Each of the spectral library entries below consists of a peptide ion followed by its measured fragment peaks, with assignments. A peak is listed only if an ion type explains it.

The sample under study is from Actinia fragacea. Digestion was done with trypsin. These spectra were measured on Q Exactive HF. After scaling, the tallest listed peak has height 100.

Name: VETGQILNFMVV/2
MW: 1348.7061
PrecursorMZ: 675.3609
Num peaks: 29
104.053 78 immonium M
118.086 21 y1
120.081 100 immonium F
201.123 25 a2
203.121 14 internal MV-28
217.154 54 y2
228.134 14 internal LN
229.118 28 b2
231.116 11 internal MV
234.123 8 internal NF-28
262.118 10 internal NF
279.115 12 internal FM
287.134 16 internal TGQ
341.217 7 internal ILN
375.201 12 internal LNF
393.159 15 internal NFM
400.218 8 internal TGQI
416.176 7 internal ETGQ
492.225 7 internal NFMV
515.245 16 b5
610.317 10 b6-18
628.328 27 b6
741.412 17 b7
837.449 8 b8-18
838.431 12 b8-17
855.454 40 b8
984.513 10 b9-18
985.501 14 b9-17
1002.523 53 b9
Conf.: secure, 99%